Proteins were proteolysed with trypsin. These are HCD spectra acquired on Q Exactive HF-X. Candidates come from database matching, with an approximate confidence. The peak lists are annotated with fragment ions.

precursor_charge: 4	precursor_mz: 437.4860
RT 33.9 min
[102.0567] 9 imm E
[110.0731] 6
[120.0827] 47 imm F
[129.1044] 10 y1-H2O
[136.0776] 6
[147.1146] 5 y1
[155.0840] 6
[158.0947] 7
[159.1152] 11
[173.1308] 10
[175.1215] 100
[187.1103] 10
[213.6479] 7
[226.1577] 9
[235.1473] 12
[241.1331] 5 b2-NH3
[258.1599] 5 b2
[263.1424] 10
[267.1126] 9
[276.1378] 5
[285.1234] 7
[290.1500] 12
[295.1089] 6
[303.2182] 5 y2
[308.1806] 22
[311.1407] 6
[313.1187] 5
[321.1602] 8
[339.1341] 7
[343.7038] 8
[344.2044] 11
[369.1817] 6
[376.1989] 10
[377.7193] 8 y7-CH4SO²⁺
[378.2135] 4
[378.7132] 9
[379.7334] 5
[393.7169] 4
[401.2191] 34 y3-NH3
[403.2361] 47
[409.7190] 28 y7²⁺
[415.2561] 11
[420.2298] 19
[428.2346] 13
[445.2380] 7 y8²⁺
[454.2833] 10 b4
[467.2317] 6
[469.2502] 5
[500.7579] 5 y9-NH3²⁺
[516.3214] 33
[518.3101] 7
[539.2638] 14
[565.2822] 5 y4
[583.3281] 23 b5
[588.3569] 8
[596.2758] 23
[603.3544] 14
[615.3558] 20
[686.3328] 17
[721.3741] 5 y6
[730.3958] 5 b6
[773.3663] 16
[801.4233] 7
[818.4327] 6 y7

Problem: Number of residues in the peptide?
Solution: Its length is 15 residues.

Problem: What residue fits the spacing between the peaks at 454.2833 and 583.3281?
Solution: The residue mass of glutamate (E) is 129.0426, which matches the gap of 129.0448.

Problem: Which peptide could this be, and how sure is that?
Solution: TRPVEFQAPGVM[Oxidation]DRK
Certainty: 99%

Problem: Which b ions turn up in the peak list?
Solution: b2, b4, b5 and b6.